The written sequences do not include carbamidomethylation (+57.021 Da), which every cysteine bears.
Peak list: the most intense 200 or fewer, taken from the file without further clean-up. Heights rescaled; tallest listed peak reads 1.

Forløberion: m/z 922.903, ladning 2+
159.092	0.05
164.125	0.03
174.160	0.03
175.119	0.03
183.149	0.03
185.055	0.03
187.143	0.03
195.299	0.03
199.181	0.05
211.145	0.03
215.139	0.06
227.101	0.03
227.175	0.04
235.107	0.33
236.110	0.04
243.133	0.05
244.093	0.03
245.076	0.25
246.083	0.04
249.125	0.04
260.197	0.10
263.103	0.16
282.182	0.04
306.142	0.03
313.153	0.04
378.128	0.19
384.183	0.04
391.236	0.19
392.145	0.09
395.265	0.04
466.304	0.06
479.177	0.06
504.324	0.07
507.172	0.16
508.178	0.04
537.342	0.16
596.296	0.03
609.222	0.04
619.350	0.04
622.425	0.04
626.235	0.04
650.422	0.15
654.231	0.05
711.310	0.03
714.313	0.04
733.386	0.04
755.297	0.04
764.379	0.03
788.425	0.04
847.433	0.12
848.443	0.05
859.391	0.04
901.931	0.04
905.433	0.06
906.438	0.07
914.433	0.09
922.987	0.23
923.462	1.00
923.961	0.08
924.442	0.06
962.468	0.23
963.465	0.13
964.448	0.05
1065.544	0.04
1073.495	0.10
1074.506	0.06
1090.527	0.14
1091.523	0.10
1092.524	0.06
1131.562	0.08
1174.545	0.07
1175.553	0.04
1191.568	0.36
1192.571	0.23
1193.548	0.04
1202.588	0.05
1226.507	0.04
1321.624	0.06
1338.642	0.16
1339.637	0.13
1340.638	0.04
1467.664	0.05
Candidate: DFDEFTQDNNDIMLK
Assignment confidence: very strong
Alternative assignments: none close
PTMs: none
Elemental formula: C79H117N19O30S
Explained intensity: 55%
Labelled peaks:
y2	260.197
y3	391.236
y4	504.324
y5	619.350
y6	733.386
y7	847.433
y8	962.468
y9	1090.527
y10	1191.568
y10++	596.296
y11	1338.642
y12	1467.664
b2	263.103
b3	378.128
b4	507.172
b5	654.231
b6	755.297
y9-NH3	1073.495
y10-NH3	1174.545
y11-NH3	1321.624
a2	235.107
a4	479.177
internal-QD	244.093
internal-DE	245.076
internal-FT	249.125
internal-FDE	392.145
a2 M+1	236.110
b4 M+1	508.178
y7 M+1	848.443
y8 M+1	963.465
y9-NH3 M+1	1074.506
y9 M+1	1091.523
y9 M+2	1092.524
y10-NH3 M+1	1175.553
y10 M+1	1192.571
y11 M+1	1339.637
y11 M+2	1340.638

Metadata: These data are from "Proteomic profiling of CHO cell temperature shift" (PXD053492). The sample was sourced from Cricetulus griseus. The sample: strain: CHO-K1 (monoclonal antibody producing); material: cells; medium: SFM-II; treatment: 37 °C (no shift). Protease for the digest: trypsin. MS instrument: Orbitrap Eclipse | fragmentation: HCD.